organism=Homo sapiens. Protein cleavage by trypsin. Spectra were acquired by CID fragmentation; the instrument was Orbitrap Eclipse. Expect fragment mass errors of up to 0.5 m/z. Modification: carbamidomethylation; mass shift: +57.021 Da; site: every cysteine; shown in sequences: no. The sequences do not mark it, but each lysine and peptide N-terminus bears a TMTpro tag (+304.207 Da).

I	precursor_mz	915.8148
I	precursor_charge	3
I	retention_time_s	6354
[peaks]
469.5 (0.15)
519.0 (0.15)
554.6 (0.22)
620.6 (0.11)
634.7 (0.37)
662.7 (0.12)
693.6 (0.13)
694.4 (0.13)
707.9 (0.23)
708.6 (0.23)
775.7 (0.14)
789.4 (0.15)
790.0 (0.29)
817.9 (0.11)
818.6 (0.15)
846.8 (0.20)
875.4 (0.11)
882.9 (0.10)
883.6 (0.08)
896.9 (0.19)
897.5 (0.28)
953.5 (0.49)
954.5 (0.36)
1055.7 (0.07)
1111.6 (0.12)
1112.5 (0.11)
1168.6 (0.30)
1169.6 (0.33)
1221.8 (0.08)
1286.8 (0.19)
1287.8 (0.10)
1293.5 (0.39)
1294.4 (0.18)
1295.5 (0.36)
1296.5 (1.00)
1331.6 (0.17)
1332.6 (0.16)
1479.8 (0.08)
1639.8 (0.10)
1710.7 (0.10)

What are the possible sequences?
KLSVACFYGGTPYGGQFER [99%]

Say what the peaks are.
b3++ (469.5), b4++ or y9-H2O++ (519.0), b5++ (554.6), b6++ (634.7), y6+ (693.6), b7++ (707.9), b8++ (789.4), b9++ (817.9), b10++ (846.8), b11++ or y16-NH3++ (896.9), y8+ (953.5), y8+ M+1 (954.5), b14++ (1055.7), y10+ (1111.6), y11+ (1168.6), b17++ (1221.8), y12+ (1331.6), y12+ M+1 (1332.6)

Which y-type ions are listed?
y6, y8, y10, y11 and y12.

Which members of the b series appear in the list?
b3, b5, b6, b7, b8, b9, b10, b14 and b17.